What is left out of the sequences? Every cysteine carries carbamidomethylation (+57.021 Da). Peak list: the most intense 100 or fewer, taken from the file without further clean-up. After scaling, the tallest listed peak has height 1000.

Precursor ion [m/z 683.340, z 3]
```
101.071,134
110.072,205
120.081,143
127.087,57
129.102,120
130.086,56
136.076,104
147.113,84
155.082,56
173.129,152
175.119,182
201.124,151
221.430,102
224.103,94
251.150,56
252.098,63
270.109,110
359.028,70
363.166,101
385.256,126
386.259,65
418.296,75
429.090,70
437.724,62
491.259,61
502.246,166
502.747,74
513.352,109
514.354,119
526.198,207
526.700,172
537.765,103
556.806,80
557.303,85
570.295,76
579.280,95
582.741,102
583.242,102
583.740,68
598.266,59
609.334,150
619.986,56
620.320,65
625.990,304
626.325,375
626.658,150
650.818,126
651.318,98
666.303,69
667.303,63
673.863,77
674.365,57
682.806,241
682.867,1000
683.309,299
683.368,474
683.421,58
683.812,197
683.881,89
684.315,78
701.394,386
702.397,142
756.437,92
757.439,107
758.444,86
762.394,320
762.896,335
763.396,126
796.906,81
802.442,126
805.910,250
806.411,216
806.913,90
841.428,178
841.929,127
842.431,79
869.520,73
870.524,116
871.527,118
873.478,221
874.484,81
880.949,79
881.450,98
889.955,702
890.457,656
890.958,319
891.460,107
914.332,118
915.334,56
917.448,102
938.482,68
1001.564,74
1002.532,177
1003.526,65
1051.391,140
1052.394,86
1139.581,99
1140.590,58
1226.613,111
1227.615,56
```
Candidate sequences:
1. N[+0.9840]GPPASPSLSHEATPLSQTR	0.99
Elemental formula: C86H138N26O32
Backbone bonds with an ion: 12 of 19
From protein: MAP/microtubule affinity-regulating kinase 3 (MARK3, P27448)
Protein positions: 578-597
Observed mass: 2046.998 Da
What each peak is: 175.119 = y1, 491.259 = y4, 701.394 = y6, 802.442 = y7, 873.478 = y8, 1139.581 = y10, 570.295 = y10++, 1226.613 = y11, 762.394 = y14++, 805.910 = y15++, 841.428 = y16++, 889.955 = y17++, 938.482 = y18++, 625.990 = y18+++, 270.109 = b3, 796.906 = y15-H2O++, 880.949 = y17-H2O++, 881.450 = y17-NH3++, 252.098 = b3-H2O, 101.071 = imm Q, 110.072 = imm H, 626.325 = y18+++ M+1, 626.658 = y18+++ M+2, 702.397 = y6 M+1, 762.896 = y14++ M+1, 763.396 = y14++ M+2, 806.411 = y15++ M+1, 806.913 = y15++ M+2, 841.929 = y16++ M+1, 842.431 = y16++ M+2, 874.484 = y8 M+1, 890.457 = y17++ M+1, 890.958 = y17++ M+2, 891.460 = y17++ M+3, 1140.590 = y10 M+1, 1227.615 = y11 M+1
Likely co-fragmented peptide: FSQMLQDKPLR [z=2] - 363.166 = b3, 385.256 = y3, 513.352 = y4, 756.437 = y6, 869.520 = y7

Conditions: Species sampled: Homo sapiens. The sample: material: kidney tissue; method: LC-MS/MS, Q Exactive HF. Fragmentation was done with HCD.